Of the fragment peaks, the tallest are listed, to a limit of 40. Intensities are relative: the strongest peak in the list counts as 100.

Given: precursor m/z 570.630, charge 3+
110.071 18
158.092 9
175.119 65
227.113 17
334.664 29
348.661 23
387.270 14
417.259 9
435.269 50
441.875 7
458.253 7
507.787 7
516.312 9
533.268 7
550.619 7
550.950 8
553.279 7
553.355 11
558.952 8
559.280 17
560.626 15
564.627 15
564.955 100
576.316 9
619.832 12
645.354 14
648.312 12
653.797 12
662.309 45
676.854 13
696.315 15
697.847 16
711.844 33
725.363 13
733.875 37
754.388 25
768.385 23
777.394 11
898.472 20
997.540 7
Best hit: SRNNSHVNREEVIR
Conf.: 99%
Alternative assignments: none
Theoretical neutral mass: 1708.8717 Da
Protein: THUMP domain-containing protein 1 (THUMPD1, Q9NXG2)
Measured neutral mass: 1708.868 Da
Annotated peaks: 110.071 = Imm-H, 158.092 = y1-17, 175.119 = y1, 227.113 = b2-17, 348.661 = b6^2, 387.270 = y3, 458.253 = y7^2, 507.787 = y8^2, 516.312 = y4, 533.268 = b9^2, 564.627 = precursor-18^3, 564.955 = precursor-17^3, 576.316 = y9^2, 619.832 = y10^2, 645.354 = y5, 653.797 = b11-17^2, 662.309 = b11^2, 676.854 = y11^2, 696.315 = b6, 711.844 = b12^2, 725.363 = y12-17^2, 733.875 = y12^2, 768.385 = b13^2, 898.472 = y7-17, 997.540 = y8-17

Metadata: The analysed material came from Homo sapiens. Experimental condition: strain: HEK293; material: cells; extract: total proteome; method: SILAC labelling; fraction: 03. Digestion was done with trypsin. The spectra were recorded with HCD fragmentation.